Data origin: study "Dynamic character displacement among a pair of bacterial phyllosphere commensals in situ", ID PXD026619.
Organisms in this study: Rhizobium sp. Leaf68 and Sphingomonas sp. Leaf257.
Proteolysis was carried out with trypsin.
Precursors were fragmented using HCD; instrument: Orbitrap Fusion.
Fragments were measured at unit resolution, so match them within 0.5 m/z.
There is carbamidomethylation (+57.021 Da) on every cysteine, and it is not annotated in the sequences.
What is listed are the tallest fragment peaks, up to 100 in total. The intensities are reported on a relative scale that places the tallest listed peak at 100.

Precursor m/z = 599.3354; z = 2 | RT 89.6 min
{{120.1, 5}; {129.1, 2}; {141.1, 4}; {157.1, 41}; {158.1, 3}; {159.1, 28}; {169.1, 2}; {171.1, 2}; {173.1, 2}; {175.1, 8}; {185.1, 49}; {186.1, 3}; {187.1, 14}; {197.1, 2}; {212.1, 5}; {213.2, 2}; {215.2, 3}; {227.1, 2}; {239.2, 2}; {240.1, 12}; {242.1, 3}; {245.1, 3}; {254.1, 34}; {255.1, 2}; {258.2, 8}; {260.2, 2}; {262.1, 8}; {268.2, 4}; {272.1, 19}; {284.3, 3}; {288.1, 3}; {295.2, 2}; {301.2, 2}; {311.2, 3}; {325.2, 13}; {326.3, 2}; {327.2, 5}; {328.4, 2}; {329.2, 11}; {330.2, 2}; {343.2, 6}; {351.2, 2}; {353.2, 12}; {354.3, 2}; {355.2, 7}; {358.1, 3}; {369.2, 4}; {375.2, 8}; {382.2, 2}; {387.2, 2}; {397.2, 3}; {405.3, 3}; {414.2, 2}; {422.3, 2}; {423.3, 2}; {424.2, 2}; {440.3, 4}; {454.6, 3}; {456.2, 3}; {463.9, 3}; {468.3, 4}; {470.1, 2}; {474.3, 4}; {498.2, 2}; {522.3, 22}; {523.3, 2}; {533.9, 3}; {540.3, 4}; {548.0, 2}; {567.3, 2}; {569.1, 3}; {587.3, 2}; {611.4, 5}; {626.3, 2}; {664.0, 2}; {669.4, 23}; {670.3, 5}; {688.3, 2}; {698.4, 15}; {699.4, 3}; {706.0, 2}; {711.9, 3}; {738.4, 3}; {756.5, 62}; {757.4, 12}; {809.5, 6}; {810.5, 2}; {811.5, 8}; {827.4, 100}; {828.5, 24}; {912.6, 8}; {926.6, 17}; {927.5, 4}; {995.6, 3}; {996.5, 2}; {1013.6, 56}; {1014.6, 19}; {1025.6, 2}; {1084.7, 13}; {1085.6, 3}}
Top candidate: IASVASFFISR (0.99)
Modifications: none
Chemical formula: C56H88N14O15
Theoretical neutral mass: 1196.6554 Da
Precursor mass error: +0.7 ppm
Explained intensity: 66%
Cleavages seen: 10 of 10
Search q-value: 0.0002
Stretches of unproven order: none
Peak identities: y7 = 827.4, y6 = 756.5, y9 = 1013.6, b2 = 185.1, a2 = 157.1, b3-H2O = 254.1, y7 isotope = 828.5, y5 = 669.4, y4 = 522.3, y9 isotope = 1014.6, b3 = 272.1, y8 = 926.6, y10 = 1084.7, y6 isotope = 757.4, b4-H2O = 353.2, y3 = 375.2, y1 = 175.1, y2 = 262.1, a4 = 343.2, y7-H2O = 809.5, y5 isotope = 670.3, immonium F = 120.1, y8 isotope = 927.5, y6-H2O = 738.4, y10 isotope = 1085.6, y2-NH3 = 245.1, b5-H2O = 424.2, y4 isotope = 523.3, b4-H2O isotope = 354.3